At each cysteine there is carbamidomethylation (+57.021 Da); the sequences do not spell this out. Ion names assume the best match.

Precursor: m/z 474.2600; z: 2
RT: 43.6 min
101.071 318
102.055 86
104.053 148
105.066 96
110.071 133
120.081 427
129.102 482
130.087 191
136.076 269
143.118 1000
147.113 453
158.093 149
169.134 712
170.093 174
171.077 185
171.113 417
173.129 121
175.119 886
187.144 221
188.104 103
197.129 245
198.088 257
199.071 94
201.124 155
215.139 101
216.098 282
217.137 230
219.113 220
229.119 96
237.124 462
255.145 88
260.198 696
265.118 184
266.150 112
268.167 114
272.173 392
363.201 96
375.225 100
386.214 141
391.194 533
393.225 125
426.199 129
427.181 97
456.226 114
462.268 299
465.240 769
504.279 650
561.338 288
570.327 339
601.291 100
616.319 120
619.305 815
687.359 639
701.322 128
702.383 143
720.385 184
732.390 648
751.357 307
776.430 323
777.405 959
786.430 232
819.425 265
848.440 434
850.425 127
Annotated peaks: 175.12 (y1 +R), 393.23 (y3 +FA), 720.39 (y7), 777.41 (y8 +G), 848.44 (y9 +A), 171.11 (b2 +VA), 456.23 (b6), 158.09 (y1-17), 143.12 (a2), 120.08 (immonium F)
Possible peptides:
  VAGGGNVFAR | 90%
PTMs: none
Elemental formula: C41H66N14O12
Calculated mass: 946.4985 Da
Error: +7.4 ppm
Matched intensity: 24%
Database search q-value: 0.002
Protein match: Aladin seven-bladed propeller domain-containing protein (A0A8R1WIC4)
Location: 284-293
Precursor neutral mass: 946.505 Da

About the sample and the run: Species of origin: Bombyx mori. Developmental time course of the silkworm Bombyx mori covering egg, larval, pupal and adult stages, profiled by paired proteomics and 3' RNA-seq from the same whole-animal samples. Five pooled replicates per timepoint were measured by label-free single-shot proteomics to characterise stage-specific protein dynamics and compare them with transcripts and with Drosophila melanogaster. Experimental condition: material: whole animal; time: pupa, day 3 post-pupation; stage: pupa. Protein cleavage by trypsin. Data were collected with HCD fragmentation on Orbitrap Exploris 480.